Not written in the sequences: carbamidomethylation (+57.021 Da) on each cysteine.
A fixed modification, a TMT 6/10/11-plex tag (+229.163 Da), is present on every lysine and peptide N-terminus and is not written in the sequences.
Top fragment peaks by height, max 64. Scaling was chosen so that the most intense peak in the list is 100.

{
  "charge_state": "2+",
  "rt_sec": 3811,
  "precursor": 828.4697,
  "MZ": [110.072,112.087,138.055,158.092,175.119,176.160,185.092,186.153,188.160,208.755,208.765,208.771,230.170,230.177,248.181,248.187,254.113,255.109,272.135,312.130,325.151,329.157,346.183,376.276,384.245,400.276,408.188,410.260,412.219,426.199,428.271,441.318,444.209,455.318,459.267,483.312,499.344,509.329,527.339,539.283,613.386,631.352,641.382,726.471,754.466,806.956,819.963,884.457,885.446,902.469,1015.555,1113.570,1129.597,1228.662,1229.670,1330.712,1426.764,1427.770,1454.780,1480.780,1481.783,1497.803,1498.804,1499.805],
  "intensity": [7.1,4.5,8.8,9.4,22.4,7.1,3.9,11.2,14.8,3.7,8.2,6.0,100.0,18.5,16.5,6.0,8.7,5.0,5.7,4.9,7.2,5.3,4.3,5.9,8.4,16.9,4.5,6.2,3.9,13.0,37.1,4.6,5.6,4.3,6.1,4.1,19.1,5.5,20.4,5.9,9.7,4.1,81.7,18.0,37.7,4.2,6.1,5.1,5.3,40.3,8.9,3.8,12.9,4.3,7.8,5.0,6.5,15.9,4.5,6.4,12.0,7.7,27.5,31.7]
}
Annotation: 175.119 = y1 +R | 346.183 = y3 +GN | 459.267 = y4 +I | 631.352 = y6 +AT | 902.469 = y9 +PSS | 1015.555 = y10 +I | 1129.597 = y11 +N | 1228.662 = y12 +V | 428.271 = b2 +PT | 527.339 = b3 +V | 641.382 = b4 +N | 754.466 = b5 +I | 158.092 = y1-NH3 | 272.135 = y2-NH3 | 329.157 = y3-NH3 | 884.457 = y9-H2O | 885.446 = y9-NH3 | 410.260 = b2-H2O | 509.329 = b3-H2O | 400.276 = a2 | 499.344 = a3 | 613.386 = a4 | 726.471 = a5 | 185.092 = int(PS) | 412.219 = int(NIPS) | 444.209 = int(PSSAT) | 112.087 = Imm-R-NH3 | 230.170 = tag ion
Possible peptides: {"PTVNIPSSATIGNR": 0.99}
Modifications: only the fixed ones; Formula: C68[13C]4H123N20[15N]O23; Monoisotopic mass: 1654.9205 Da; Precursor mass error: +2.6 ppm; Share of listed intensity explained: 61%; Backbone bonds with an ion: 8 of 13; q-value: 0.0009; Taxon: Homo sapiens; Observed mass: 1654.925 Da; Stretches of unproven order: P1-T2, P6-S8, A9-T10, G12-N13

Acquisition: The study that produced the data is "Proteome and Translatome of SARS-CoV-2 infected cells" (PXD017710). The sample under study is from Homo sapiens. Sample conditions: run type: fraction series; material: cells; fraction: 6. Digestion was done with trypsin. Recorded with HCD fragmentation (instrument: Q Exactive HF).